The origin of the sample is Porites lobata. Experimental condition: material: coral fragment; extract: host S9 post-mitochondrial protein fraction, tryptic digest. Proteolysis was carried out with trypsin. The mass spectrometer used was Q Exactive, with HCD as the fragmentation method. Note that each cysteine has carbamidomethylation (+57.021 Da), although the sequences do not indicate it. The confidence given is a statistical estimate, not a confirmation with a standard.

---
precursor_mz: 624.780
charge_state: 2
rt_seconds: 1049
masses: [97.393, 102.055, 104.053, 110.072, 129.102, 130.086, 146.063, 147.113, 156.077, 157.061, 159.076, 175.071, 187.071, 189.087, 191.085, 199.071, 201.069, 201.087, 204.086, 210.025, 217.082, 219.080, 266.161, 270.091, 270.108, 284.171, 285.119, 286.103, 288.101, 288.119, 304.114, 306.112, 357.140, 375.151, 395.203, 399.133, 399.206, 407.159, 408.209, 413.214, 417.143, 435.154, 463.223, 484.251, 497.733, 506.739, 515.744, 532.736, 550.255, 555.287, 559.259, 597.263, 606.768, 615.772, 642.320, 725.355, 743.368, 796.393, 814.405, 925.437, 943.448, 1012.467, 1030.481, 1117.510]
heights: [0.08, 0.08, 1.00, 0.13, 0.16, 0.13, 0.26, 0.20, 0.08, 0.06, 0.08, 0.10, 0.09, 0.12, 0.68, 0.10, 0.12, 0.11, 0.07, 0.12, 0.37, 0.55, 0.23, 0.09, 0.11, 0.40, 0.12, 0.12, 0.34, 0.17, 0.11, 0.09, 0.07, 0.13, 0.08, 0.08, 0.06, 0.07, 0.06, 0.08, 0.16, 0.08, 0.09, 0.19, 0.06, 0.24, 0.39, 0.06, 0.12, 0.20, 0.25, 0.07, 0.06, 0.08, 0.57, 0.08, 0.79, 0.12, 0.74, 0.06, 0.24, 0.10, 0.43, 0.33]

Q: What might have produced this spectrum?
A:
#1 MSSEATSAAEHK 99%

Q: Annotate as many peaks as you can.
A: {"147.113": "y1", "284.171": "y2", "413.214": "y3", "484.251": "y4", "555.287": "y5", "642.320": "y6", "743.368": "y7", "814.405": "y8", "943.448": "y9", "1030.481": "y10", "515.744": "y10^2", "1117.510": "y11", "559.259": "y11^2", "219.080": "b2", "306.112": "b3", "435.154": "b4", "129.102": "y1-18", "130.086": "y1-17", "266.161": "y2-18", "395.203": "y3-18", "725.355": "y7-18", "796.393": "y8-18", "925.437": "y9-18", "463.223": "y9-18^2", "1012.467": "y10-18", "506.739": "y10-18^2", "550.255": "y11-18^2", "201.069": "b2-18", "288.101": "b3-18", "417.143": "b4-18", "191.085": "a2", "407.159": "a4", "615.772": "parent-18^2", "157.061": "int SS-18", "159.076": "int SA", "175.071": "int SS", "189.087": "int TS", "199.071": "int SE-18", "201.087": "int EA", "217.082": "int SE", "270.108": "int SEA-18", "286.103": "int SSE-18", "288.119": "int SEA", "304.114": "int SSE", "375.151": "int SSEA", "102.055": "imm(E)", "104.053": "imm(M)", "110.072": "imm(H)"}